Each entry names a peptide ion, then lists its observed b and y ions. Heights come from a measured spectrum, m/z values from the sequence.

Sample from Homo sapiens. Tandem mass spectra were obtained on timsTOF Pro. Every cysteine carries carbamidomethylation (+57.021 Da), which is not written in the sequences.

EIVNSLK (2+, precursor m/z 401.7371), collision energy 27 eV
{243.134, 30} [b2] {347.229, 30} [y3]
{461.272, 36} [y4] {560.340, 100} [y5]
{673.424, 14} [y6]

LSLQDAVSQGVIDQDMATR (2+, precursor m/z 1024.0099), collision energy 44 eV
{314.207, 68} [b3] {478.244, 86} [y4]
{557.293, 41} [b5] {593.271, 43} [y5]
{628.330, 39} [b6] {727.398, 87} [b7]
{814.430, 52} [b8] {836.357, 100} [y7]
{942.489, 99} [b9] {949.441, 68} [y8]
{999.511, 45} [b10] {1048.509, 37} [y9]
{1098.579, 29} [b11] {1105.531, 77} [y10]
{1233.589, 7} [y11] {1320.621, 62} [y12]
{1419.690, 34} [y13] {1490.727, 52} [y14]

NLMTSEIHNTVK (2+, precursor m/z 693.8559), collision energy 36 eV
{228.134, 74} [b2] {359.175, 90} [b3]
{460.222, 55} [b4] {598.331, 100} [y5]
{840.457, 55} [y7] {927.489, 54} [y8]
{1028.537, 14} [y9]

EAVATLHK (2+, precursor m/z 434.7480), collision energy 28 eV
{284.172, 27} [y2] {397.256, 57} [y3]
{498.303, 42} [y4] {569.341, 100} [y5]
{668.409, 69} [y6] {739.446, 49} [y7]

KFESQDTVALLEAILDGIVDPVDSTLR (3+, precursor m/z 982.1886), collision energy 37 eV
{681.351, 73} [b12++] {773.412, 100} [b14++]
{787.431, 87} [y7] {902.458, 93} [y8]
{935.447, 65} [b8] {972.520, 86} [b18++]
{1001.526, 9} [y9] {1006.484, 76} [b9]
{1079.568, 83} [b20++] {1114.610, 78} [y10]
{1286.659, 67} [y12] {1545.816, 42} [b14]

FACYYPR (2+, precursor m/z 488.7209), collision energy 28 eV
{219.113, 43} [b2] {272.172, 48} [y2]
{435.235, 46} [y3] {542.207, 33} [b4]
{598.298, 59} [y4] {758.329, 100} [y5]
{829.366, 98} [y6]

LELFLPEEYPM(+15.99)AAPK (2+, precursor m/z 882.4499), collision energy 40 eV
{243.134, 63} [b2] {315.203, 65} [y3]
{356.218, 99} [b3] {503.286, 100} [b4]
{616.370, 48} [b5] {630.328, 31} [y6]
{793.391, 55} [y7] {922.434, 45} [y8]
{971.508, 20} [b8] {1051.476, 23} [y9]
{1148.529, 61} [y10] {1261.613, 36} [y11]

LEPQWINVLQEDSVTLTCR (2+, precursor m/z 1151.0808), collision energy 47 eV
{243.134, 91} [b2] {468.245, 100} [b4]
{549.281, 40} [y4] {650.329, 39} [y5]
{654.325, 99} [b5] {749.397, 81} [y6]
{767.409, 40} [b6] {881.452, 55} [b7]
{951.456, 41} [y8] {980.520, 79} [b8]
{1080.499, 59} [y9] {1093.604, 72} [b9]
{1208.558, 43} [y10] {1321.642, 50} [y11]
{1420.710, 24} [y12] {1534.753, 59} [y13]

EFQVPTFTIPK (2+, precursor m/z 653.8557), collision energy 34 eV
{244.166, 100} [y2] {405.177, 36} [b3]
{601.298, 35} [b5] {605.366, 35} [y5]
{803.466, 81} [y7] {902.535, 85} [y8]
{1030.593, 11} [y9]

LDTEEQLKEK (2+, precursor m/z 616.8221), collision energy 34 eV
{404.250, 100} [y3] {517.334, 70} [y4]
{588.251, 61} [b5] {645.393, 56} [y5]
{716.310, 79} [b6] {774.436, 54} [y6]
{903.478, 62} [y7] {1004.526, 8} [y8]
{1119.553, 69} [y9]

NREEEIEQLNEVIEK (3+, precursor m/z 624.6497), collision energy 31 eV
{329.643, 85} [b5++] {389.239, 44} [y3]
{400.194, 66} [b3] {450.707, 96} [b7++]
{488.308, 81} [y4] {529.237, 43} [b4]
{617.350, 69} [y5] {658.279, 100} [b5]
{731.393, 78} [y6] {742.355, 63} [b12++]
{771.363, 54} [b6] {798.897, 59} [b13++]
{844.477, 35} [y7] {900.406, 71} [b7]
{972.536, 16} [y8] {1028.464, 46} [b8]
{1101.579, 27} [y9]

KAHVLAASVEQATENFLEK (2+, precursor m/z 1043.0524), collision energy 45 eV
{337.198, 71} [b3] {436.267, 100} [b4]
{536.308, 58} [y4] {549.351, 53} [b5]
{620.388, 57} [b6] {650.351, 66} [y5]
{691.425, 64} [b7] {778.457, 20} [b8]
{779.393, 71} [y6] {877.525, 16} [b9]
{1006.568, 56} [b10] {1205.664, 61} [b12]
{1208.579, 38} [y10] {1306.711, 34} [b13]

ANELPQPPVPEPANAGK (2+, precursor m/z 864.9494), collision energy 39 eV
{315.130, 59} [b3] {428.214, 49} [b4]
{557.304, 56} [y6] {653.325, 47} [b6]
{783.400, 22} [y8] {979.521, 30} [y10]
{1043.552, 12} [b10] {1076.573, 100} [y11]
{1301.685, 53} [y13]

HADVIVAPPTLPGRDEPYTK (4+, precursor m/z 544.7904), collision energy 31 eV
{324.130, 47} [b3] {423.199, 30} [b4]
{454.727, 75} [y7++] {501.274, 45} [b10++]
{508.277, 74} [y4] {536.283, 100} [b5]
{635.351, 32} [b6] {638.830, 58} [y11++]
{687.357, 55} [y12++] {706.388, 33} [b7]
{735.883, 27} [y13++] {908.447, 21} [y7]
{927.012, 32} [y17++] {965.469, 22} [y8]
{1062.521, 88} [y9] {1175.605, 32} [y10]
{1276.653, 23} [y11]